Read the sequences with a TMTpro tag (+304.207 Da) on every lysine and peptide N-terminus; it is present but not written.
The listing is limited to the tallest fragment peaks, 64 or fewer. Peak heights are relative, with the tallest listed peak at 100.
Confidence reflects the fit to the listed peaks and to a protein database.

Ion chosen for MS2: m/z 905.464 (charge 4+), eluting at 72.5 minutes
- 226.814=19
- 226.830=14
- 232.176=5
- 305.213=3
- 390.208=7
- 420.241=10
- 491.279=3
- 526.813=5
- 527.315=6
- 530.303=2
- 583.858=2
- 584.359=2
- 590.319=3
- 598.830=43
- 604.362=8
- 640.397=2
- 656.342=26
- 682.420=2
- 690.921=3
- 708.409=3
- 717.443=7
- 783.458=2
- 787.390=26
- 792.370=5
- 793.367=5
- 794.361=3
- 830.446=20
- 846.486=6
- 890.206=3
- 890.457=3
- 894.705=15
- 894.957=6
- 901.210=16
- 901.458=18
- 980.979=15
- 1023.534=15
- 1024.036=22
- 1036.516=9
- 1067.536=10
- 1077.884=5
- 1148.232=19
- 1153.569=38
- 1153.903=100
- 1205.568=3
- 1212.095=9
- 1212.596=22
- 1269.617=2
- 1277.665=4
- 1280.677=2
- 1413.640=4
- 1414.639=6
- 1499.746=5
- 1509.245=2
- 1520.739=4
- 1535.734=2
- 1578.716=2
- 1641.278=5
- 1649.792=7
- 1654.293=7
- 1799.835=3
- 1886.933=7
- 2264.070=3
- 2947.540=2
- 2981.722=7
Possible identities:
- DALLENVTVREDGTIDFDDGSKTENTR	99%
Modifications: only the fixed ones
Bonds covered: 11 of 26
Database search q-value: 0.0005
Peak identities: 305.213 intact tag, 390.208 y3, 420.241 b1, 491.279 b2, 590.319 y8-NH3^2+, 598.830 y8^2+, 604.362 b3, 656.342 y9^2+, 708.409 b10^2+, 717.443 b4, 787.390 y11^2+, 830.446 b12^2+, 846.486 b5, 901.210 precursor-NH3^4+, 901.458 precursor-NH3^4+ 13C, 1023.534 b16^2+, 1024.036 b16^2+ 13C, 1212.095 b19^2+, 1212.596 b19^2+ 13C

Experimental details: Protein digestion was performed with trypsin. The mass spectrometer used for acquisition was Orbitrap Fusion Lumos.